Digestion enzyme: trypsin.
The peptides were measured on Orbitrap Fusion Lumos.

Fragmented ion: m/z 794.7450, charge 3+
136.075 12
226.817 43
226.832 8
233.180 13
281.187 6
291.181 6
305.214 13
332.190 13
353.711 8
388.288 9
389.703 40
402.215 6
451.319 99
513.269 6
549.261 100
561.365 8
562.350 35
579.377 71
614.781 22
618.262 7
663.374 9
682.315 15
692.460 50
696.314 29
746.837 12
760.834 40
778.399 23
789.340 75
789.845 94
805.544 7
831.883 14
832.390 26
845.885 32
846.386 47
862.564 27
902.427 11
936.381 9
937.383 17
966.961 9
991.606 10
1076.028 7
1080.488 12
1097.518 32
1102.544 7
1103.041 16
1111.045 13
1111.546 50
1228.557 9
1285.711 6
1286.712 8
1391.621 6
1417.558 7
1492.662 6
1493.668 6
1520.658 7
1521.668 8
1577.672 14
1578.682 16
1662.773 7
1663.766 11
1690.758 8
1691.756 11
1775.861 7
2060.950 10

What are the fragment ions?
451.32 -> y1 +K[TMTpro] | 579.38 -> y2 +Q | 692.46 -> y3 +L | 805.54 -> y4 +L | 862.56 -> y5 +G | 991.61 -> y6 +E | 1285.71 -> y8 +MY | 663.37 -> b3 +[TMTpro]-SRD | 332.19 -> b3^2+ | 778.40 -> b4 +D | 389.70 -> b4^2+ | 1097.52 -> b7 +FGD | 549.26 -> b7^2+ | 1228.56 -> b8 +M | 614.78 -> b8^2+ | 1391.62 -> b9 +Y | 696.31 -> b9^2+ | 1520.66 -> b10 +E | 760.83 -> b10^2+ | 1577.67 -> b11 +G | 789.34 -> b11^2+ | 1690.76 -> b12 +L | 845.89 -> b12^2+ | 902.43 -> b13^2+ +L | 561.37 -> y2-18 | 562.35 -> y2-17 | 1080.49 -> b7-17 | 1492.66 -> a10 | 1662.77 -> a12 | 136.08 -> imm. Y | 305.21 -> whole tag | 789.85 -> b11^2+ 13C | 846.39 -> b12^2+ 13C | 1286.71 -> y8 13C | 1493.67 -> a10 13C | 1521.67 -> b10 13C | 1578.68 -> b11 13C | 1663.77 -> a12 13C | 1691.76 -> b12 13C

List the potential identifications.
[TMTpro]-SRDDFGDMYEGLLQK[TMTpro]
Assignment confidence: high